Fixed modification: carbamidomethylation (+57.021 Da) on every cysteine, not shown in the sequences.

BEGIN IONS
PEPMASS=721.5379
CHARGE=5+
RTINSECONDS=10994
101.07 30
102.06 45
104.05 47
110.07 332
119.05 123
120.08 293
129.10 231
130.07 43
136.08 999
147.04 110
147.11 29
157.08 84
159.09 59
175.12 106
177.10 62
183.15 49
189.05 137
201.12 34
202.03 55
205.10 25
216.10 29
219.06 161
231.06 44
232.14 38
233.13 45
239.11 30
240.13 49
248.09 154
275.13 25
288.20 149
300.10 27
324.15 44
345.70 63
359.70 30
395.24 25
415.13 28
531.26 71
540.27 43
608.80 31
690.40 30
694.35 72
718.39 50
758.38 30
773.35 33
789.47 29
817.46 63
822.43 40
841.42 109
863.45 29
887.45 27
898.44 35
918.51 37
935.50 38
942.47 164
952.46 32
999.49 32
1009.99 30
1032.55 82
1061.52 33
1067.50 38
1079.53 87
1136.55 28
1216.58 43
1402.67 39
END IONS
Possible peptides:
1. KYPMEHGIITNWDDMEKIWHHTFYNELR (prob. 90%)
Modified residues: none; Molecular formula: C165H235N43O45S2; Monoisotopic mass: 3602.6864 Da; Intensity explained: 59%; Precursor neutral mass: 3602.653 Da
Assigned peaks: 102.06 -> immonium E; 104.05 -> immonium M; 110.07 -> immonium H; 120.08 -> immonium F; 136.08 -> immonium Y; 159.09 -> immonium W; 175.12 -> y1; 216.10 -> internal TN; 231.06 -> internal DD; 239.11 -> internal HT; 275.13 -> internal HH; 288.20 -> y2; 324.15 -> internal WH; 531.26 -> y8-H2O++; 540.27 -> y8++; 608.80 -> y9++; 694.35 -> y5; 758.38 -> y11++; 822.43 -> y12++; 841.42 -> y6; 942.47 -> y7; 952.46 -> y14++; 1009.99 -> y15++; 1061.52 -> y8-H2O; 1067.50 -> y16++; 1079.53 -> y8; 1216.58 -> y9; 1402.67 -> y10

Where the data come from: The sample is from Homo sapiens. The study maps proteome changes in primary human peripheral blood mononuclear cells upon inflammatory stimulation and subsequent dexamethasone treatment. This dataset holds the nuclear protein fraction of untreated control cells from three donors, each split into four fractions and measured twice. The sample: material: peripheral blood mononuclear cells; treatment: untreated control; extract: nuclear proteins; method: Q Exactive LC-MS/MS. Dissociation method: HCD.